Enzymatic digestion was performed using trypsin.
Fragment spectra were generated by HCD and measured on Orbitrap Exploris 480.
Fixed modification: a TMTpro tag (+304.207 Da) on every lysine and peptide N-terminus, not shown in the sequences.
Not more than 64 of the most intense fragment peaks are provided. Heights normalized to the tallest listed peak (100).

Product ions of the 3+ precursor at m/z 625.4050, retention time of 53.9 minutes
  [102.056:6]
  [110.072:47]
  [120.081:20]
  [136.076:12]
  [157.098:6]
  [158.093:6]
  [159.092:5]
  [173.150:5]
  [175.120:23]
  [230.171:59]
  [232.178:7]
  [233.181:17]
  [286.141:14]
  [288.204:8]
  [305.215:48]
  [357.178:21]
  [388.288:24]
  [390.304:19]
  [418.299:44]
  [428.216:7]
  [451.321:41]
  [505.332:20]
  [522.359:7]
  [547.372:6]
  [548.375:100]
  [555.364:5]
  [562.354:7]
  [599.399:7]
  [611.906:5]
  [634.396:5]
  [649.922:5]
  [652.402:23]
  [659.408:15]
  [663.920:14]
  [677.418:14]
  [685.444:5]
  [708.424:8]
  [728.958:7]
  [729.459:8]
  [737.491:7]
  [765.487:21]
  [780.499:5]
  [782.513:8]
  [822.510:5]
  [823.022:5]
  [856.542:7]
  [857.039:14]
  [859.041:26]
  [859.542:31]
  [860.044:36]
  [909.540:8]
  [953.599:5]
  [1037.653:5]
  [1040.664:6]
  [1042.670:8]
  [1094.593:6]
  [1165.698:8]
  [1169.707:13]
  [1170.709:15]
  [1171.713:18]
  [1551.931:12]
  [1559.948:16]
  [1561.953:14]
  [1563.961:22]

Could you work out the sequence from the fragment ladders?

A neutral mass of 1873.193 Da follows from the precursor at m/z 625.4050 with charge 3+.

Take water plus a proton (19.018) as the start and read the y series from the C-terminus:
y1 451.321: +432.303 = K(+304.21)
y2 548.375: +97.054 = P
y3 677.418: +129.043 = E
From the last y ion up to MH+: 1196.78 = a gap (residues unknown)

From the N-terminus, the b series, with one proton (1.007) as its origin:
b1 418.299: +417.292 = L/I with the terminal +304.21
b2 505.332: +87.033 = S
b3 652.402: +147.070 = F
b4 765.487: +113.085 = L/I

From b 765.487, y 677.418 and the neutral mass: 432.30 = K(+304.21)

LSFLKEPK matches; calculated mass 1873.186 Da. Telling L from I takes more than these masses.

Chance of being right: 0.99
Assigned peaks: immonium E (102.056); immonium F (120.081); intact tag (305.215); a1 (390.304); b1 (418.299); y1 (451.321); b2 (505.332); y2 (548.375); y4++ (555.364); b5++ (599.399); y5++ (611.906); b3-H2O (634.396); b3 (652.402); y3-H2O (659.408); b6++ (663.920); y3 (677.418); y6++ (685.444); y7++ (728.958); y7++ 13C (729.459); a4 (737.491); b4 (765.487); internal-SFLK (780.499); internal-FLKE (822.510)